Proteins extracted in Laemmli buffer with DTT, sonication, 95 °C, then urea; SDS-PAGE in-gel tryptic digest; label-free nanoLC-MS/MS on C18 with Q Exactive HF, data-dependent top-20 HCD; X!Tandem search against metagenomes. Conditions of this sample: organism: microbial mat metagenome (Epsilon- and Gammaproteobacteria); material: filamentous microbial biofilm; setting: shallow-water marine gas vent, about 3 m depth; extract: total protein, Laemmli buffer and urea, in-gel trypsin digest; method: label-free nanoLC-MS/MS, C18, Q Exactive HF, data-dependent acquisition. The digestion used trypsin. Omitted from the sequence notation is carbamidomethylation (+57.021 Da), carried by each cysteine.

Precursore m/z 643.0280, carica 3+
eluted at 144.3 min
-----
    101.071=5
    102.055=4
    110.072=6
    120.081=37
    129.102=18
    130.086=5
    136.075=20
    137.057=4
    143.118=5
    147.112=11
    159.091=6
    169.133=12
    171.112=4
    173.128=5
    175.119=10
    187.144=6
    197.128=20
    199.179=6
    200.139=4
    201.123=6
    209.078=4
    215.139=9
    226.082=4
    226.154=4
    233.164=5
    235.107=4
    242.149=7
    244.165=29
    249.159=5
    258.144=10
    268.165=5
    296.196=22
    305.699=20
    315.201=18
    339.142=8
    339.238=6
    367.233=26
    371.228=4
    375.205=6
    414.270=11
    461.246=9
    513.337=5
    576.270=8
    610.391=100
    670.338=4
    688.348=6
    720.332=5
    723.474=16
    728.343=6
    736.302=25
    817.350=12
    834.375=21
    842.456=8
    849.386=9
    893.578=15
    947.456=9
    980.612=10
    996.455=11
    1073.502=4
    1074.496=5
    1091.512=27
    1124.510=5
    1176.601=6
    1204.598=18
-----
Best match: KWFEENLSGLIPVVAPK - 99%
Mods: none
Formula: C92H143N21O24
Error: +0.4 ppm
Intensity explained: 73%
Cleavages seen: 12 of 16
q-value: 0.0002
Observed mass: 1926.062 Da
Stretches of unproven order: K1-E5
Ion assignments:
102.055: immonium E
120.081: immonium F
129.102: y1-H2O
130.086: y1-NH3
143.118: int GL-CO
147.112: y1
159.091: immonium W
169.133: int PV-CO
171.112: int GL
173.128: int LS-CO
197.128: int PV
201.123: int LS
226.154: y2-H2O
244.165: y2
258.144: int LSG
268.165: int VAP
296.196: int PVV
305.699: y6²⁺
315.201: y3
367.233: int PVVA
371.228: int LSGL
414.270: y4
513.337: y5
610.391: y6
720.332: b5
723.474: y7
817.350: b6-NH3
834.375: b6
842.456: b15²⁺
893.578: y9
947.456: b7
980.612: y10
1073.502: b9-H2O
1074.496: b9-H2O M+1
1091.512: b9
1176.601: a10
1204.598: b10